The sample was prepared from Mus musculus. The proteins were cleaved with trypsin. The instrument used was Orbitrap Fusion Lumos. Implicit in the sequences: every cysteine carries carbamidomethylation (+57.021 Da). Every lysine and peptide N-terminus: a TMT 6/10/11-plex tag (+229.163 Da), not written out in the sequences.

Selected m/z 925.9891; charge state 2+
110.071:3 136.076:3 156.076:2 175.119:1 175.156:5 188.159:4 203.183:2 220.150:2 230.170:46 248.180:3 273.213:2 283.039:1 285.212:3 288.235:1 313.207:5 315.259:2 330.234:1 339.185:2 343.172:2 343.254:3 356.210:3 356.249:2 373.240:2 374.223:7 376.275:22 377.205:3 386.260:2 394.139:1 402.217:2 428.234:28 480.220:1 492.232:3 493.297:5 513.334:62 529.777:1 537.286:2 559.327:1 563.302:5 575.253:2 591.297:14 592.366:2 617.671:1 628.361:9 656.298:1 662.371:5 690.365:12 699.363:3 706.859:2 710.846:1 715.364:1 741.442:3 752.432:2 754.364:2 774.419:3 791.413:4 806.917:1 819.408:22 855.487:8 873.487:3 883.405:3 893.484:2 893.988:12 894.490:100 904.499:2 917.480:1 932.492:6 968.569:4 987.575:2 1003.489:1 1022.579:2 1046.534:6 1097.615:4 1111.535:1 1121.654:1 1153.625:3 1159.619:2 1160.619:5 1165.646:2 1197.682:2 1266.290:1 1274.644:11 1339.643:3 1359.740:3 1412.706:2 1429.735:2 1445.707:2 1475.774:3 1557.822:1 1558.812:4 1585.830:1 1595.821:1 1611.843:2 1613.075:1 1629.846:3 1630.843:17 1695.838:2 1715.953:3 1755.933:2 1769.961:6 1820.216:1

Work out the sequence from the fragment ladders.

Precursor (2+) at m/z 925.9891: neutral mass 1849.964 Da.

Series: y; read from: C-terminus; start: water plus a proton (19.018):
y1 376.275: +357.257 = K(+229.16)
y2 513.334: +137.059 = H
y3 628.361: +115.027 = D
y4 741.442: +113.081 = L/I
y5 855.487: +114.045 = N
y6 968.569: +113.082 = L/I
y7 1097.615: +129.046 = E
y9 1359.740: +262.125 = a gap (could be V + Y, in either order)
Intact peptide (MH+) less the final y ion: 491.23 = a gap (could be D + M(+15.99), or M + M, after taking off the terminal +229.16, in either order)

The b series is read from the N-terminus and starts from a proton (1.007):
b1 377.205: +376.198 = M(+15.99) with the terminal +229.16
b2 492.232: +115.027 = D
b4 754.364: +262.132 = a gap (could be V + Y, in either order)
b5 883.405: +129.041 = E

Together the steps give M(+15.99)D<262.132>ELNLDHK, with each open stretch written as its mass. Each L may be isoleucine.

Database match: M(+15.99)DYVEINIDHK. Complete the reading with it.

262.132 Da is YV, whose residues add up to 262.132.
The peptide's calculated mass is 1849.965 Da.

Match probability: 98%
Peak annotations:
110.07,immonium H
136.08,immonium Y
230.17,intact tag
376.28,y1
377.21,b1
428.23,b2-CH4SO
480.22,NIDH internal
492.23,b2
513.33,y2
591.30,b3-CH4SO
628.36,y3
690.37,b4-CH4SO
741.44,y4
754.36,b4
819.41,b5-CH4SO
855.49,y5
883.41,b5
893.99,prec-CH4SO^2
917.48,prec-NH3^2
932.49,b6-CH4SO
968.57,y6
1046.53,b7-CH4SO
1097.62,y7
1159.62,b8-CH4SO
1274.64,b9-CH4SO
1359.74,y9